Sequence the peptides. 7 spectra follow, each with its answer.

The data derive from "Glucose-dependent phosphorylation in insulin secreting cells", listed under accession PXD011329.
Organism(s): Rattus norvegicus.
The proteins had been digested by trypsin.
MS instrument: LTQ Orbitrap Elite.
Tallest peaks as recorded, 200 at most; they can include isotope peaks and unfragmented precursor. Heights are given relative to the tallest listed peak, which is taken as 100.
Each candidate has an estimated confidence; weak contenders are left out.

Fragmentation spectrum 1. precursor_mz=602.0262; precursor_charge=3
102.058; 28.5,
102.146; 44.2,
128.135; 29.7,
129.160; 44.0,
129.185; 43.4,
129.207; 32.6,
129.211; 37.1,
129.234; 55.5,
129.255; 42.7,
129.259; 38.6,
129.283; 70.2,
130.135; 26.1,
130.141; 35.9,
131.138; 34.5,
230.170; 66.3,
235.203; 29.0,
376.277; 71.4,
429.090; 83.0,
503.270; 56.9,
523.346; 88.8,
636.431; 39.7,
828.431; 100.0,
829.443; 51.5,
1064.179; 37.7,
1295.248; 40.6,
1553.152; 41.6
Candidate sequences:
* [TMT6plex]-SEGPIDVLQIFK[TMT6plex], probability 90%
Modified residues: a TMT 6/10/11-plex tag on the N-terminus and a TMT 6/10/11-plex tag on K12; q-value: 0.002; Precursor neutral mass: 1803.057 Da; Residues whose order the peaks leave open: S1-G3, P4-D6, V7-Q9
Identified fragments: {"128.135": "reporter", "130.135": "reporter", "130.141": "reporter", "131.138": "reporter", "230.170": "tag ion", "376.277": "y1", "503.270": "b3", "523.346": "y2", "636.431": "y3", "828.431": "b6"}

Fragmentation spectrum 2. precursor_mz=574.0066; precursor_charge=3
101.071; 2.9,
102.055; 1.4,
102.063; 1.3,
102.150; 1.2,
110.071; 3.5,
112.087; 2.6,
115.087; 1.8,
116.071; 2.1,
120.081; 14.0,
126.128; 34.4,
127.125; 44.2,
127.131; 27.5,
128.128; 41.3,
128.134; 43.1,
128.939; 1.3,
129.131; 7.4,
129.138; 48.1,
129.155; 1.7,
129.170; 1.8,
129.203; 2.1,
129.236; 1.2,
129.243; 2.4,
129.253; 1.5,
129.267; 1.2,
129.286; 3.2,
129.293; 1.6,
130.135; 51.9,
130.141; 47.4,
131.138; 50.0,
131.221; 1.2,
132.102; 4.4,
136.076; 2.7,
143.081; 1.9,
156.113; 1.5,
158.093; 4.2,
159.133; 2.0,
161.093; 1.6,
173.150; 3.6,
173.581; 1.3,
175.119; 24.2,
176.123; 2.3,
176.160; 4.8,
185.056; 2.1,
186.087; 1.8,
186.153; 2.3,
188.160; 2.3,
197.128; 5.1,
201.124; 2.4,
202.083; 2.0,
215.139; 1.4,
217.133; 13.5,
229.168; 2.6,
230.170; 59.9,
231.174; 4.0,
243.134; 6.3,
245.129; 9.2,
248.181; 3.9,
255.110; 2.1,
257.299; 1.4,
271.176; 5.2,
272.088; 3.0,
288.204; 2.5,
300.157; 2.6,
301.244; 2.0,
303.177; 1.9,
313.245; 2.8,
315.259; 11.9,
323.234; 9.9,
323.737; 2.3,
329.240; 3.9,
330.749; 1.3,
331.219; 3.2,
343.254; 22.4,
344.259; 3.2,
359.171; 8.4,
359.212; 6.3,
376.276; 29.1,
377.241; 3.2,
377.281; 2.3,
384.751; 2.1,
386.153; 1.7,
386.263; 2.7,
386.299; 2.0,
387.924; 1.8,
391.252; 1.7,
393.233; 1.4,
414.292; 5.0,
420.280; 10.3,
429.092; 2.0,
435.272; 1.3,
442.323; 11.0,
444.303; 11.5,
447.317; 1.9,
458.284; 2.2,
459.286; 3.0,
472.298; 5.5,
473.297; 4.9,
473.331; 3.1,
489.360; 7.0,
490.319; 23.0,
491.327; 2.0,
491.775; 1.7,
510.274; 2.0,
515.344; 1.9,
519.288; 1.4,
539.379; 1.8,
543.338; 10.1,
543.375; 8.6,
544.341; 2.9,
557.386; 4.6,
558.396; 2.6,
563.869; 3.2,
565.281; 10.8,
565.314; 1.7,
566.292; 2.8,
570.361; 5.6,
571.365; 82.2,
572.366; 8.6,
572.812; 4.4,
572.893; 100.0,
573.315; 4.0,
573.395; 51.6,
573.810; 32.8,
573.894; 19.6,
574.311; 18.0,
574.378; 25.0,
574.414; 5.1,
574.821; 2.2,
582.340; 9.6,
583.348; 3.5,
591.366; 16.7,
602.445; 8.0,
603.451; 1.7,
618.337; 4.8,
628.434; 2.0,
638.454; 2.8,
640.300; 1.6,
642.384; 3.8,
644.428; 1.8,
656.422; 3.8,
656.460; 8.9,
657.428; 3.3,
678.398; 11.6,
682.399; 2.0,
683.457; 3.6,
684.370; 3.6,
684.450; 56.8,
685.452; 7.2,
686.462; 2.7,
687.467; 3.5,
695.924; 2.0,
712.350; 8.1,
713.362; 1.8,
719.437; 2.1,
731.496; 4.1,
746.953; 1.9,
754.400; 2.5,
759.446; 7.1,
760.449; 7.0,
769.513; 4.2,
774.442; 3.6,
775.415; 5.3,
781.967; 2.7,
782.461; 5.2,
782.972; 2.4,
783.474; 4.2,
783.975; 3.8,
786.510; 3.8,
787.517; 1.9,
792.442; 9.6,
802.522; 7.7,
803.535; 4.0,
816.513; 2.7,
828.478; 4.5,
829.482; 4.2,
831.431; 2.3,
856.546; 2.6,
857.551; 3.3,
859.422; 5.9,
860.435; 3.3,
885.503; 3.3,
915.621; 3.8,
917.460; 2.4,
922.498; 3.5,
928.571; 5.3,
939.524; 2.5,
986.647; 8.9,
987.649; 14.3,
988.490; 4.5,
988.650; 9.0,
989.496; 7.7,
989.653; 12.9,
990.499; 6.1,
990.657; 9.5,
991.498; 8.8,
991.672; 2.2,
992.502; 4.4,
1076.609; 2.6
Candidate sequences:
* [TMT6plex]-IVEIPFNSTNK[TMT6plex], probability 99%
Modified residues: a TMT 6/10/11-plex tag on the N-terminus and a TMT 6/10/11-plex tag on K11; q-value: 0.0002; Precursor neutral mass: 1718.998 Da; Residues whose order the peaks leave open: P5-F6
Identified fragments: {"102.055": "immonium E", "120.081": "immonium F", "126.128": "reporter", "127.125": "reporter", "127.131": "reporter", "128.128": "reporter", "128.134": "reporter", "129.131": "reporter", "129.138": "reporter", "130.135": "reporter", "130.141": "reporter", "131.138": "reporter", "230.170": "tag ion", "231.174": "tag ion iso1", "315.259": "a1", "343.254": "b1", "344.259": "b1 iso1", "359.171": "internal-PFN", "376.276": "y1", "377.281": "y1 iso1", "442.323": "b2", "490.319": "y2", "491.327": "y2 iso1", "510.274": "y7-17^2+", "543.375": "a3", "571.365": "b3", "572.366": "b3 iso1", "591.366": "y3", "678.398": "y4", "684.450": "b4", "685.452": "b4 iso1", "775.415": "y5-17", "792.442": "y5", "928.571": "b6"}

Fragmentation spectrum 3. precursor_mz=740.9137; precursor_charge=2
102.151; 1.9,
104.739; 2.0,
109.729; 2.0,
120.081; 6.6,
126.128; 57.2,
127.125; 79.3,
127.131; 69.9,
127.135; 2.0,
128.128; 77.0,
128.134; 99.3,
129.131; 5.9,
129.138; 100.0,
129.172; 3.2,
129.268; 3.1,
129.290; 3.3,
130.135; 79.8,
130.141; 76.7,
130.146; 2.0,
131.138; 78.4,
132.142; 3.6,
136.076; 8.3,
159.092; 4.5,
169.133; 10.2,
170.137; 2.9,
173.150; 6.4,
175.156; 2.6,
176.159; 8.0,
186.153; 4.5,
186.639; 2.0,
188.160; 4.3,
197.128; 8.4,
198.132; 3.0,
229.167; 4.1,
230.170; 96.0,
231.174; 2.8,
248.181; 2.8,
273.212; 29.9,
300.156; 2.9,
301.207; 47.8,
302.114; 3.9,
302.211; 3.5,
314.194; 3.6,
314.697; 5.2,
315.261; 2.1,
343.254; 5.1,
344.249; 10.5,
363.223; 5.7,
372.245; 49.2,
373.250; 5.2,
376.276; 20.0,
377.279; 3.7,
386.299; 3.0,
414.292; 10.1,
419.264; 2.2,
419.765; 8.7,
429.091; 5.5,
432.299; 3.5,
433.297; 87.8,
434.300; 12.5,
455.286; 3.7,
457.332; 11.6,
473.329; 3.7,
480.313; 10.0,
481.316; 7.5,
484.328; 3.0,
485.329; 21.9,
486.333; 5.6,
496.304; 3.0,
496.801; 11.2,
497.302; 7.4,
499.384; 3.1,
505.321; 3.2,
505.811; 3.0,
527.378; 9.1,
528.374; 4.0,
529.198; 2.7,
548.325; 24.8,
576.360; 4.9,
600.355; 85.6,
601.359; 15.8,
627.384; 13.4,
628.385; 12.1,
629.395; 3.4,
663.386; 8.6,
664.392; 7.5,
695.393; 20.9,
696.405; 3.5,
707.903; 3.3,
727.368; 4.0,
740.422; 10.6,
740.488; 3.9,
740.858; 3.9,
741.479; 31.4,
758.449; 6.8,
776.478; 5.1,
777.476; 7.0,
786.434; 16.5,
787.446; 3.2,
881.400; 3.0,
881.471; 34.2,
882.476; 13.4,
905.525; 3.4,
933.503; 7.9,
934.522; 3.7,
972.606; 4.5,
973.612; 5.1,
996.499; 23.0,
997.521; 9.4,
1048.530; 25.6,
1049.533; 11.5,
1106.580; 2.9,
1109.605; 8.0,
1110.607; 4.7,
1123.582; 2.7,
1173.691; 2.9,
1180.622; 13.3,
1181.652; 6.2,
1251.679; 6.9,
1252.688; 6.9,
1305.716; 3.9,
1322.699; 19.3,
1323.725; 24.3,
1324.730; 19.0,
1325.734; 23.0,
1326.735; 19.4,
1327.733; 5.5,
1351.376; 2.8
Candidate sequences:
* [TMT6plex]-AAIDWFDGK[TMT6plex], probability 99%
Modified residues: a TMT 6/10/11-plex tag on the N-terminus and a TMT 6/10/11-plex tag on K9; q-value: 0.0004; Precursor neutral mass: 1479.813 Da; Residues whose order the peaks leave open: none
Identified fragments: {"120.081": "immonium F", "126.128": "reporter", "127.125": "reporter", "127.131": "reporter", "127.135": "reporter", "128.128": "reporter", "128.134": "reporter", "129.131": "reporter", "129.138": "reporter", "130.135": "reporter", "130.141": "reporter", "130.146": "reporter", "131.138": "reporter", "132.142": "reporter iso1", "159.092": "immonium W", "230.170": "tag ion", "231.174": "tag ion iso1", "273.212": "a1", "300.156": "internal-AID", "301.207": "b1", "302.114": "internal-DW", "302.211": "b1 iso1", "344.249": "a2", "372.245": "b2", "373.250": "b2 iso1", "376.276": "y1", "377.279": "y1 iso1", "433.297": "y2", "434.300": "y2 iso1", "457.332": "a3", "485.329": "b3", "486.333": "b3 iso1", "548.325": "y3", "600.355": "b4", "601.359": "b4 iso1", "695.393": "y4", "786.434": "b5", "881.471": "y5", "882.476": "y5 iso1", "933.503": "b6", "996.499": "y6", "1048.530": "b7", "1049.533": "b7 iso1", "1180.622": "y8"}

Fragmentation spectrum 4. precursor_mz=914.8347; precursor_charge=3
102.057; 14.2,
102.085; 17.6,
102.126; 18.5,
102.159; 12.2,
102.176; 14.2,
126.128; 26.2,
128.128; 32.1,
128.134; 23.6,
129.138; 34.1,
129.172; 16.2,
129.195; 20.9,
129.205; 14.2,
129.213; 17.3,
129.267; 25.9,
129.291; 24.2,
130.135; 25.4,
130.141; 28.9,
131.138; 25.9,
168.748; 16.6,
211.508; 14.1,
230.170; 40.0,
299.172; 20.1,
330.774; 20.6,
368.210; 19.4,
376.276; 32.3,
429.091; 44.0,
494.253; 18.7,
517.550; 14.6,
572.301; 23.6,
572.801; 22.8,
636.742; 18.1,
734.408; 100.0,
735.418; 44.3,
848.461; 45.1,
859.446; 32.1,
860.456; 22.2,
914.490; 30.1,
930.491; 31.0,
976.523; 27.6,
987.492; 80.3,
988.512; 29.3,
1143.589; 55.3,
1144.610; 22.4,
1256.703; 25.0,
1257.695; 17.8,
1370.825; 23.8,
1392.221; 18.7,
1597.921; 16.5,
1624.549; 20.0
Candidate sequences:
* [TMT6plex]-TNELGDAGVGLVLQGLQNPTC[Carbamidomethyl]K[TMT6plex], probability 90%
Modified residues: a TMT 6/10/11-plex tag on the N-terminus, carbamidomethylation on C21 and a TMT 6/10/11-plex tag on K22; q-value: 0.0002; Protein match: Ribonuclease inhibitor (Rnh1, P29315); Precursor neutral mass: 2741.482 Da; Residues whose order the peaks leave open: T1-D6, V9-G10, V12-L16, P19-C21
Identified fragments: {"102.057": "immonium E", "126.128": "reporter", "128.128": "reporter", "128.134": "reporter", "129.138": "reporter", "130.135": "reporter", "130.141": "reporter", "131.138": "reporter", "230.170": "tag ion", "299.172": "internal-LQG", "376.276": "y1", "734.408": "y4", "848.461": "y5", "859.446": "b6", "860.456": "b6 iso1", "930.491": "b7", "976.523": "y6", "987.492": "b8", "1143.589": "b10", "1256.703": "b11"}

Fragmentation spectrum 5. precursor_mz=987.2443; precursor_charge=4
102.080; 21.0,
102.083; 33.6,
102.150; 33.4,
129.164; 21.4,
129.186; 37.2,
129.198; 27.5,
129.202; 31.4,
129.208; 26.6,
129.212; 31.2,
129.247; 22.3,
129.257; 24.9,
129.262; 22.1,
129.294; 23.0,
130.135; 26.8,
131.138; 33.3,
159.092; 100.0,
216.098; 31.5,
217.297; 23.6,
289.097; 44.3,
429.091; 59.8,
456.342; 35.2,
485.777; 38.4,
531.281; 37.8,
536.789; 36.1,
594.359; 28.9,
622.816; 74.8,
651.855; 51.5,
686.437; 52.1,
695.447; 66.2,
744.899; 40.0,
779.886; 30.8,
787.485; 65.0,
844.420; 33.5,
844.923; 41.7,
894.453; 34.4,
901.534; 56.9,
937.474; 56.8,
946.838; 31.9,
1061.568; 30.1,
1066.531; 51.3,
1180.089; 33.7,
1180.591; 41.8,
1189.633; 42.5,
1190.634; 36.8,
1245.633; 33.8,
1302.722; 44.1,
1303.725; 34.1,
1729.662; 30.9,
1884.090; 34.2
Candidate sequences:
* [TMT6plex]-LITETNC[Carbamidomethyl]QLWVVEEQSVSQIDGDFDDYK[TMT6plex]R, probability 90%
Modified residues: a TMT 6/10/11-plex tag on the N-terminus, carbamidomethylation on C7 and a TMT 6/10/11-plex tag on K28; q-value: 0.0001; Precursor neutral mass: 3944.948 Da; Residues whose order the peaks leave open: L1-I2, T3-E4, W10-V11, V12-Q15, S16-V17, S18-D21, G22-D23, F24-D26, Y27-R29
Identified fragments: {"130.135": "reporter", "131.138": "reporter", "159.092": "immonium W", "216.098": "internal-TN", "456.342": "b2", "536.789": "y6^2+", "622.816": "y8^2+", "686.437": "b4", "695.447": "y3", "787.485": "b5", "844.420": "y12^2+", "844.923": "y12^2+ iso1", "901.534": "b6", "937.474": "y14^2+", "1061.568": "b7", "1180.089": "y18^2+", "1180.591": "y18^2+ iso1", "1189.633": "b8", "1190.634": "b8 iso1", "1302.722": "b9", "1303.725": "b9 iso1"}

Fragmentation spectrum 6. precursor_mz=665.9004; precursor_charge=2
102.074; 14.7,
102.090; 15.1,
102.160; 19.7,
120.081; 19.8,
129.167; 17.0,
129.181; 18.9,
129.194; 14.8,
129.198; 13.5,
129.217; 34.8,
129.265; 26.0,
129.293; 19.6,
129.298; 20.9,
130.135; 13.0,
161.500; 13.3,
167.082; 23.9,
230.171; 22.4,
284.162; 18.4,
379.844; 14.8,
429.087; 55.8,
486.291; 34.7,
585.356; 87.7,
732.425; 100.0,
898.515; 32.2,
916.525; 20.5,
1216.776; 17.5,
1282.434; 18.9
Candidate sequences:
* [TMT6plex]-NAAVFPSVLAL, probability 90%
Modified residues: a TMT 6/10/11-plex tag on the N-terminus; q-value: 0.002; Protein match: PAN2-PAN3 deadenylation complex catalytic subunit PAN2 (Pan2, R9PXX6); Precursor neutral mass: 1329.786 Da; Residues whose order the peaks leave open: N1-A3, P6-S7, V8-L11
Identified fragments: {"120.081": "immonium F", "130.135": "reporter", "230.171": "tag ion", "284.162": "internal-PSV", "486.291": "b3", "585.356": "b4", "732.425": "b5", "898.515": "b7-18", "916.525": "b7"}

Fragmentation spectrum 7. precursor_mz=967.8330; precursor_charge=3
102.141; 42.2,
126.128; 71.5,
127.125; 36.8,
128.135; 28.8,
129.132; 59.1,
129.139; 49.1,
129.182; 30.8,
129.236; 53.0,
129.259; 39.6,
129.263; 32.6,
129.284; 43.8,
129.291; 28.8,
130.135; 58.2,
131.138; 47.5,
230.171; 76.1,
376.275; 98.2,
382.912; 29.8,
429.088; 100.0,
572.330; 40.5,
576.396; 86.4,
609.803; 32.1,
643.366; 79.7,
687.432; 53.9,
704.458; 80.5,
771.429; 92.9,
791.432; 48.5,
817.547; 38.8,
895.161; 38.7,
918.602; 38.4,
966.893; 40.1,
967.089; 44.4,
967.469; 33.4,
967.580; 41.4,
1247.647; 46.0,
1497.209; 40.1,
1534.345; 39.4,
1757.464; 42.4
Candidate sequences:
* [TMT6plex]-DNLAQQSFNMEQANYTIQSLK[TMT6plex], probability 90%
Modified residues: a TMT 6/10/11-plex tag on the N-terminus and a TMT 6/10/11-plex tag on K21; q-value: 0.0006; Protein match: Charged multivesicular body protein 5 (Chmp5, Q4QQV8); Precursor neutral mass: 2900.477 Da; Residues whose order the peaks leave open: D1-L3, Q6-N9, M10-Y15, S19-L20
Identified fragments: {"126.128": "reporter", "127.125": "reporter", "128.135": "reporter", "129.132": "reporter", "129.139": "reporter", "130.135": "reporter", "131.138": "reporter", "230.171": "tag ion", "376.275": "y1", "572.330": "b3", "576.396": "y3", "643.366": "b4", "687.432": "y4-17", "704.458": "y4", "771.429": "b5", "817.547": "y5", "918.602": "y6", "1247.647": "b9"}